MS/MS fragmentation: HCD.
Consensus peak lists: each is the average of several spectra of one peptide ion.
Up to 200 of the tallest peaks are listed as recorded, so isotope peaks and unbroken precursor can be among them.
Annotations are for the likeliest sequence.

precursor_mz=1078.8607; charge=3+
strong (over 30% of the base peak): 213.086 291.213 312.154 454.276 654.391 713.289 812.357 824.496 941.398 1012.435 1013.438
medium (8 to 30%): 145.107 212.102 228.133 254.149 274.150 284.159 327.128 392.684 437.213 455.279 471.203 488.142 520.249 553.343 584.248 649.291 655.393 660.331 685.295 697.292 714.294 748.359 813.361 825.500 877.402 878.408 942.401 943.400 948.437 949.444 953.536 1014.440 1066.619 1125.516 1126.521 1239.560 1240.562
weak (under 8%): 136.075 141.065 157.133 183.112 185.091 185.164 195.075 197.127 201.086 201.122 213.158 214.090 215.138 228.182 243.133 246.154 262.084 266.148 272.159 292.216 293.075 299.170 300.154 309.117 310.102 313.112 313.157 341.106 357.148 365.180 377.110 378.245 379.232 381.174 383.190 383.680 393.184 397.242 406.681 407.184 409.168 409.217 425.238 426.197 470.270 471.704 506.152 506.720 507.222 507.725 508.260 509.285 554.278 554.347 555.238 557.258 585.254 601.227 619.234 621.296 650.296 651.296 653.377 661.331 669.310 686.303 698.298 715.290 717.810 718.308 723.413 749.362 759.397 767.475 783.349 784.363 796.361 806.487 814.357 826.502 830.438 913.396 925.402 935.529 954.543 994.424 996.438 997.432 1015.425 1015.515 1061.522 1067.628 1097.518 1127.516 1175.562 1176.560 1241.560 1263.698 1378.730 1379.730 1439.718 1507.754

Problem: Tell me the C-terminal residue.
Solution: K, that is, lysine.

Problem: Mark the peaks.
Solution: 291.213 = y1 +K[+144.1021] | 454.276 = y2 +Y | 553.343 = y3 +V | 654.391 = y4 +T | 767.475 = y5 +L | 824.496 = y6 +G | 953.536 = y7 +E | 1066.619 = y8 +L | 274.150 = b1 +[+144.1021]-E | 437.213 = b2 +Y | 584.248 = b3 +M[+15.9949] | 713.289 = b4 +E | 812.357 = b5 +V | 941.398 = b6 +E | 1012.435 = b7 +A | 1125.516 = b8 +L | 1239.560 = b9 +N | 806.487 = y6-H2O | 935.529 = y7-H2O | 1263.698 = y10-CH4SO | 1378.730 = y11-CH4SO | 1507.754 = y12-CH4SO | 520.249 = b3-CH4SO | 649.291 = b4-CH4SO | 748.359 = b5-CH4SO | 877.402 = b6-CH4SO | 948.437 = b7-CH4SO | 994.424 = b7-H2O | 1061.522 = b8-CH4SO | 1175.562 = b9-CH4SO | 246.154 = a1 | 409.217 = a2 | 685.295 = a4 | 784.363 = a5 | 913.396 = a6 | 1097.518 = a8 | 183.112 = internal-TV-H2O | 185.091 = internal-PD-CO | 185.164 = internal-VI-CO | 197.127 = internal-LT-H2O | 201.086 = internal-EA | 201.122 = internal-TV | 212.102 = internal-NP | 213.086 = internal-PD | 213.158 = internal-VI | 215.138 = internal-LT | 228.133 = internal-LN | 243.133 = internal-IE | 254.149 = internal-GLT-H2O | 262.084 = internal-NM[+15.9949] | 272.159 = internal-GLT | 299.170 = internal-ALN | 300.154 = internal-VEA | 312.154 = internal-PDV | 327.128 = internal-NPD | 377.110 = internal-DNM[+15.9949] | 425.238 = internal-PDVI | 426.197 = internal-NPDV | 506.152 = internal-EDNM[+15.9949] | 554.278 = internal-PDVIE | 669.310 = internal-PDVIED | 136.075 = immonium Y | 145.107 = whole tag | 214.090 = internal-PD isotope | 292.216 = y1 isotope | 313.157 = internal-PDV isotope | 455.279 = y2 isotope | 554.347 = y3 isotope | 585.254 = b3 isotope | 650.296 = b4-CH4SO isotope | 651.296 = b4-CH4SO 2nd isotope | 655.393 = y4 isotope | 686.303 = a4 isotope | 714.294 = b4 isotope | 715.290 = b4 2nd isotope | 749.362 = b5-CH4SO isotope | 813.361 = b5 isotope | 814.357 = b5 2nd isotope | 825.500 = y6 isotope | 826.502 = y6 2nd isotope | 878.408 = b6-CH4SO isotope | 942.401 = b6 isotope | 943.400 = b6 2nd isotope | 949.444 = b7-CH4SO isotope | 954.543 = y7 isotope | 1013.438 = b7 isotope | 1014.440 = b7 2nd isotope | 1067.628 = y8 isotope | 1126.521 = b8 isotope | 1127.516 = b8 2nd isotope | 1176.560 = b9-CH4SO isotope | 1240.562 = b9 isotope | 1241.560 = b9 2nd isotope | 1379.730 = y11-CH4SO isotope

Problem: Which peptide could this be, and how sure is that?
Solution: [+144.1021]-EYM[+15.9949]EVEALNPDVIEDNM[+15.9949]LEGLTVYK[+144.1021]
Estimated probability: 0.99
Other possibilities: none

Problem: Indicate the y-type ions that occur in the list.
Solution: y1, y2, y3, y4, y5, y6, y7 and y8.

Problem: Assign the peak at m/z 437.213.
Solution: m/z 437.213: b2, the first 2 residues (EY), charge 1+.

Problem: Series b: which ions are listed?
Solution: b1, b2, b3, b4, b5, b6, b7, b8 and b9.